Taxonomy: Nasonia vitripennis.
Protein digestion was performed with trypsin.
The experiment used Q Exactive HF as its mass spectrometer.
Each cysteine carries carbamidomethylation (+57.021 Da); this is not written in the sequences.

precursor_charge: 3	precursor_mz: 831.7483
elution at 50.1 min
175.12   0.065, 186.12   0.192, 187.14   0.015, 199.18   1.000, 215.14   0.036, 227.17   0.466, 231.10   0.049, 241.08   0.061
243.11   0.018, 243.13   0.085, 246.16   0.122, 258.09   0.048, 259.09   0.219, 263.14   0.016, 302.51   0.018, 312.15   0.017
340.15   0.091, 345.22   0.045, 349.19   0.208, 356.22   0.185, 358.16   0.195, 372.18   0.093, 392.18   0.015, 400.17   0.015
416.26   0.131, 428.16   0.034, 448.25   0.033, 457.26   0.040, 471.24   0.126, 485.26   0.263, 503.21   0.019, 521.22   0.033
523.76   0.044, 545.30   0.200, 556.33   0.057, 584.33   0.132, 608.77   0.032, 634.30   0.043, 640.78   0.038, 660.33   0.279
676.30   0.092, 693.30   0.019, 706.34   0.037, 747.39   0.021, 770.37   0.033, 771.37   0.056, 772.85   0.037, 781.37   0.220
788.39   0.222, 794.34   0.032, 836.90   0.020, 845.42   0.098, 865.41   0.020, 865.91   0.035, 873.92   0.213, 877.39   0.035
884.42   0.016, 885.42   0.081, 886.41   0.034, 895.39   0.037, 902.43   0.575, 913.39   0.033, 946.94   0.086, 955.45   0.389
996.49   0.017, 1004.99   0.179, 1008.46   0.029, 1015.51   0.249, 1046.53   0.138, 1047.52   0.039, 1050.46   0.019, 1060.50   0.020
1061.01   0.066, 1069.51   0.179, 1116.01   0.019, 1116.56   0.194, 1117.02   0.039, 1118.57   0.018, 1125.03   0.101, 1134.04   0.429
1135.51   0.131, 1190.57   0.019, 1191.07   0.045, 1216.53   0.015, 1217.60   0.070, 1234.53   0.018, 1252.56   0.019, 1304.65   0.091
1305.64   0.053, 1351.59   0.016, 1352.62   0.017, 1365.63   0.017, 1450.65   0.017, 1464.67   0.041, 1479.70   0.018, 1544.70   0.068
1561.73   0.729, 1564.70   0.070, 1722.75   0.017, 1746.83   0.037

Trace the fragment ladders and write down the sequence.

Taking the precursor at m/z 831.7483 with its charge of 3+, we get a neutral mass of 2492.223 Da.

From a start of water plus a proton (19.018), the y ions read from the C-terminal end:
y1 175.12: +156.10 = R
y2 246.16: +71.04 = A
y3 345.22: +99.06 = V
y4 416.26: +71.04 = A
y5 545.30: +129.04 = E
y6 660.33: +115.03 = D
y7 788.39: +128.06 = Q
y8 902.43: +114.04 = N
y9 1015.51: +113.08 = L/I
y10 1116.56: +101.05 = T
y11 1217.60: +101.04 = T
y12 1304.65: +87.05 = S
y13 1464.67: +160.02 = C(+57.02)
y14 1561.73: +97.06 = P
From the end of the y ladder to the whole peptide (MH+): 931.50 = residues left unassigned

b-ion ladder, read starting at the N-terminus, from a single proton (1.007):
b2 227.17: +226.16 = a gap consistent with L/I + L/I
b3 356.22: +129.05 = E
b4 485.26: +129.04 = E
b5 584.33: +99.07 = V
b6 747.39: +163.06 = Y

The complement of y 1561.73 lies 185.12 from b 747.39: a gap that fits G + K (order open)

Together the steps give (226.16 Da)EEVY(185.12 Da)PCSTTLNQDEAVAR, with each open stretch written as its mass. L = Leu or Ile.

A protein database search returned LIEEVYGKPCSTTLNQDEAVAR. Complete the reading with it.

226.16: LI, 226.168 by calculation
185.12: GK, 185.116 by calculation
Whole peptide: calculated 2492.222 Da, measured 2492.223.

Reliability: very high
Peaks accounted for:
* 175.12 = y1
* 186.12 = GK internal
* 187.14 = TL-CO internal
* 199.18 = a2
* 215.14 = TL internal
* 227.17 = b2
* 231.10 = EE-CO internal
* 241.08 = EE-H2O internal
* 243.11 = NQ internal
* 243.13 = IE internal
* 246.16 = y2
* 258.09 = PC internal
* 259.09 = EE internal
* 263.14 = VY internal
* 340.15 = EEV-H2O internal
* 345.22 = y3
* 349.19 = YGK internal
* 356.22 = b3
* 358.16 = EEV internal
* 372.18 = IEE internal
* 392.18 = EVY internal
* 416.26 = y4
* 448.25 = VYGK internal
* 457.26 = a4
* 471.24 = IEEV internal
* 485.26 = b4
* 521.22 = EEVY internal
* 545.30 = y5
* 584.33 = b5
* 660.33 = y6
* 747.39 = b6
* 770.37 = y7-H2O
* 771.37 = y7-NH3
* 772.85 = y14-NH3++
* 781.37 = y14++
* 788.39 = y7
* 836.90 = y15-NH3++
* 845.42 = y15++
* 865.41 = y16-NH3++
* 865.91 = y16-NH3++ M+1
* 873.92 = y16++
* 884.42 = y8-H2O
* 902.43 = y8
* 946.94 = y17-NH3++
* 955.45 = y17++
* 1004.99 = y18++
* 1015.51 = y9
* 1060.50 = y19-H2O++
* 1069.51 = y19++
* 1116.56 = y10
* 1125.03 = y20-H2O++
* 1134.04 = y20++
* 1190.57 = y21++
* 1191.07 = y21++ M+1
* 1217.60 = y11
* 1304.65 = y12
* 1464.67 = y13
* 1544.70 = y14-NH3
* 1561.73 = y14
* 1746.83 = y16
Further peaks fit a co-eluting peptide: SVEM[Oxidation]HHEALTEAVPGDNVGFNVK (3+, m/z 832.73): y10 1046.53, b9 1050.46, b12 1351.59, b13 1450.65